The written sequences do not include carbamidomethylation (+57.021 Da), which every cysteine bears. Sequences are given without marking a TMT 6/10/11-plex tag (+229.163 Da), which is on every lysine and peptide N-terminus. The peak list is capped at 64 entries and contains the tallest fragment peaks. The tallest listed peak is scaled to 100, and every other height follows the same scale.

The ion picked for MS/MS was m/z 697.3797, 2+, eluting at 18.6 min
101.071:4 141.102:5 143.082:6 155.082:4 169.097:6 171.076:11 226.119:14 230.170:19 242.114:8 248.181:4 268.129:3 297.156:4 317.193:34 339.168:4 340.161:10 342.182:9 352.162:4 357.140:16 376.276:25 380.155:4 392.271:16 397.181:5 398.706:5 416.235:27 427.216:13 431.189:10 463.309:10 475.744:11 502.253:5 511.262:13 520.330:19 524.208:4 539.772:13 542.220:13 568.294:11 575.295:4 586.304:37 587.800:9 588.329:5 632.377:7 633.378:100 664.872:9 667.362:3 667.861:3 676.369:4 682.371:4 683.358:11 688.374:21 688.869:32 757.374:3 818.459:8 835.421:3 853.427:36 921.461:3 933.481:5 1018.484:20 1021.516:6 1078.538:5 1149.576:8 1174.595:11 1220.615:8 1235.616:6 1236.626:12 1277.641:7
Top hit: SRDEWDK (confidence 85%)
Molecular formula: C55[13C]8H98N14[15N]2O19; Calculated mass: 1392.7403 Da; Explained intensity: 17%; Backbone bonds with an ion: 3 of 6; Species: Rattus norvegicus; Neutral mass: 1392.745 Da
Marked peaks: y1 at 376.276, y5 at 921.461, b3 at 588.329, b6 at 1018.484, p-H2O++ at 688.374, p-NH3++ at 688.869, cleaved tag at 230.170

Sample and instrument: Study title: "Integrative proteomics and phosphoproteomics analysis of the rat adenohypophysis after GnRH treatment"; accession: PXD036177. Species of origin: Rattus norvegicus. Recorded for this sample: material: adenohypophysis; multiplexed conditions: negative control and GnRH (gonadorelin) treated. Digestion: trypsin. MS/MS on Q Exactive HF, fragmentation by HCD.